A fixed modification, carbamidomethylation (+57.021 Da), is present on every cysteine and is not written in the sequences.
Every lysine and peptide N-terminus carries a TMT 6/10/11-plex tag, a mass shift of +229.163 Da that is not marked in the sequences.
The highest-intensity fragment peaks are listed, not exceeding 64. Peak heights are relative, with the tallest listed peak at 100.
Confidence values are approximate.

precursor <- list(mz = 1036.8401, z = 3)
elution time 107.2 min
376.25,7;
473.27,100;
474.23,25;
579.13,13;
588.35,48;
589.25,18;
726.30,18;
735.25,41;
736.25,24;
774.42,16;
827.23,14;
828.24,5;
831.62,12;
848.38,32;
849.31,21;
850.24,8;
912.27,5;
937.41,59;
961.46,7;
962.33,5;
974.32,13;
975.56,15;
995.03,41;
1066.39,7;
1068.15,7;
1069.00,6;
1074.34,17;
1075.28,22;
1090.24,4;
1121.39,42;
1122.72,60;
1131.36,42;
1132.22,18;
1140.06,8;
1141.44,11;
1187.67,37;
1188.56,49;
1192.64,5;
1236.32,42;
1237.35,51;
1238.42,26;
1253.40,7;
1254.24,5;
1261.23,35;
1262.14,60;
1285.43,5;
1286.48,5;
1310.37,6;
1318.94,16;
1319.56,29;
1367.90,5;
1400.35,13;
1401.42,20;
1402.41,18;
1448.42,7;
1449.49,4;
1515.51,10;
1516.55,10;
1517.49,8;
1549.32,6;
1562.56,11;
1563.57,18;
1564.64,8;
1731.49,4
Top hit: DYAFTFFDPNDPACQEILFDPK 99%
Modifications: only the fixed ones | Molecular formula: C139[13C]8H208N28[15N]2O42S | Calculated monoisotopic mass: 3107.4992 Da | Mass error: -0.2 ppm | Organism: Mus musculus | Precursor neutral mass: 3107.498 Da | Order taken from the database: D1-A3, P9-N10, P12-E16
Ion assignments: 376.25 = y1, 473.27 = y2, 588.35 = y3, 735.25 = y4, 848.38 = y5, 961.46 = y6, 831.62 = y12^2+, 1068.15 = y16^2+, 1141.44 = y17^2+, 579.13 = b3, 726.30 = b4, 827.23 = b5, 974.32 = b6, 1121.39 = b7, 1236.32 = b8, 1562.56 = b11, 1074.34 = b16^2+, 1131.36 = b17^2+, 1187.67 = b18^2+, 1261.23 = b19^2+, 1318.94 = b20^2+, 474.23 = y2 M+1, 589.25 = y3 M+1, 736.25 = y4 M+1, 828.24 = b5 M+1, 849.31 = y5 M+1, 962.33 = y6 M+1

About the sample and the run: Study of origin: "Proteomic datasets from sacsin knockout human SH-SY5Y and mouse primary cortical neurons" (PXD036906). The biological source of the sample is Mus musculus. The proteins were cleaved with trypsin. The peptide ions were fragmented by CID. Fragment masses are of low resolution, good to about 0.5 m/z.